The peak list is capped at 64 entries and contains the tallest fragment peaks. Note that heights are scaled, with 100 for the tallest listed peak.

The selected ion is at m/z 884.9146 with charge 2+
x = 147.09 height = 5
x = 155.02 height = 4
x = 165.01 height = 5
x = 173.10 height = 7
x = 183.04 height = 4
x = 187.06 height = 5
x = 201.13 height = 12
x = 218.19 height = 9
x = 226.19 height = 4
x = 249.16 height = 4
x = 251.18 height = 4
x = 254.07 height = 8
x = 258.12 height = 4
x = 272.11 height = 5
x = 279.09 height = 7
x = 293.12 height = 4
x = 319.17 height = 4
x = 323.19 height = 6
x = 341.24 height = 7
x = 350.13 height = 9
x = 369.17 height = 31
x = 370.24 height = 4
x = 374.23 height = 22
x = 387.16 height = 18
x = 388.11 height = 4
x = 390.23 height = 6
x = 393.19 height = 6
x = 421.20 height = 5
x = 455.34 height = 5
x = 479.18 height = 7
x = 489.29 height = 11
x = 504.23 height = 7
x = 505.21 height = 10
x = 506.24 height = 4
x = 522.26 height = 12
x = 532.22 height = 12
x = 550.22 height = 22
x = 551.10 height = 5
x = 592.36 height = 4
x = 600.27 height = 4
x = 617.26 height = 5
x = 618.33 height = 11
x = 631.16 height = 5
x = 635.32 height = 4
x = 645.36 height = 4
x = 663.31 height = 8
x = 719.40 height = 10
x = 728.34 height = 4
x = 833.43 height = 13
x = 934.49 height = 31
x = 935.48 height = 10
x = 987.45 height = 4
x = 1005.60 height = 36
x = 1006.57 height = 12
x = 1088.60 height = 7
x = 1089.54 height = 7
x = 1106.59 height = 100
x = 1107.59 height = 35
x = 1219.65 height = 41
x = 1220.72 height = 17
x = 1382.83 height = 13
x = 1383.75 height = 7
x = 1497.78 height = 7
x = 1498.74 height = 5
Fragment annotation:
y1: 147.09
y2: 218.19
y4: 374.23
y5: 489.29
y6: 618.33
y7: 719.40
y8: 833.43
y9: 934.49
y10: 1005.60
y11: 1106.59
y12: 1219.65
y13: 1382.83
y14: 1497.78
b2: 201.13
b3: 272.11
b4: 387.16
b5: 550.22
b6: 663.31
y6-18: 600.27
y10-18: 987.45
y11-18: 1088.60
b2-18: 183.04
b3-18: 254.07
b4-18: 369.17
b5-18: 532.22
b6-18: 645.36
a2: 173.10
a5: 522.26
a6: 635.32
b4-18 iso1: 370.24
b4 iso1: 388.11
b5 iso1: 551.10
y9 iso1: 935.48
y10 iso1: 1006.57
y11 iso1: 1107.59
y12 iso1: 1220.72
y13 iso1: 1383.75
y14 iso1: 1498.74
Peptide call: EAADYITATNTEDGVAK
Chance of being right: 99%
Modified residues: none | Theoretical neutral mass: 1767.8163 Da | Share of listed intensity explained: 80% | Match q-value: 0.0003 | Protein match: Cof-like hydrolase (Ccel_2207, B8I4P5) | Location: 249-265 | Protein's organism: Ruminiclostridium cellulolyticum

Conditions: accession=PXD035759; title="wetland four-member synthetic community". Conditions of this sample: organism: Ruminiclostridium cellulolyticum + Desulfovibrio vulgaris + Methanospirillum hungatei + Methanosaeta concilii; strain: H10 + Hildenborough + JF-1 + GP6; material: cells (quad-culture cell pellet); medium: modified VM medium with 10 g/L cellulose. Enzyme used for proteolysis: trypsin. The spectra come from LTQ Orbitrap Elite, and fragmentation was by HCD. Low-resolution MS/MS; allow 0.5 m/z on fragment masses.